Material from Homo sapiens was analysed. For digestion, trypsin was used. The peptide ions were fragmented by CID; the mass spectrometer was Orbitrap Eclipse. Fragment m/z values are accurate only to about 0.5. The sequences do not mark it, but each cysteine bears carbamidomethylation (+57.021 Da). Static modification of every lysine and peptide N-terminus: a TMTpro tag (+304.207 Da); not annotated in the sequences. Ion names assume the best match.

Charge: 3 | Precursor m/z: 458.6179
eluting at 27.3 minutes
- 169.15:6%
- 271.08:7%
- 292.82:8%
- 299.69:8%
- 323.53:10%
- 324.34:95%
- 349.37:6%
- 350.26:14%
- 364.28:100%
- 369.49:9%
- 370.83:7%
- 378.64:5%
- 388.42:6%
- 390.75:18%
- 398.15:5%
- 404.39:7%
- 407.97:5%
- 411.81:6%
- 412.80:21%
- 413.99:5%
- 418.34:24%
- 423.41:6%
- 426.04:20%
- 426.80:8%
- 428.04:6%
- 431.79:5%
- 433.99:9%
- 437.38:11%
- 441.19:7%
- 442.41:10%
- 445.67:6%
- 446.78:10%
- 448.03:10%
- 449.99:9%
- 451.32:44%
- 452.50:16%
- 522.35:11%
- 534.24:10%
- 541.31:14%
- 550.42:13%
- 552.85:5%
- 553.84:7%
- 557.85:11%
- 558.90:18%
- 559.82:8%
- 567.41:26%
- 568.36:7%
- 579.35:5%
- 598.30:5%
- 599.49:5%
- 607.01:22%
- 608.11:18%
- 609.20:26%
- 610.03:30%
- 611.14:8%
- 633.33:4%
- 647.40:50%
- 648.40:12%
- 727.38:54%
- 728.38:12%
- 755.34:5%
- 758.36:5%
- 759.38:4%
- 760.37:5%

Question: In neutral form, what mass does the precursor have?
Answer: 1372.832 Da, which is the difference m/z − 1.00728 multiplied by 3.

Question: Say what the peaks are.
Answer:
y1 451.32
y2 550.42
y3 647.40
b2 541.31
b3 598.30
b3^2 299.69
b4 727.38
b4^2 364.28
b5^2 412.80
y6^3 or y3^2 324.34
y1 13C 452.50
y3 13C 648.40
b4 13C 728.38

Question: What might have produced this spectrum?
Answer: {"VHGEPVK": 0.99}

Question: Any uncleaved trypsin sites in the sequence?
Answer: No missed cleavages.

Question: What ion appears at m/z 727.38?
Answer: m/z 727.38 = b4; the first 4 residues (VHGE), charge 1+.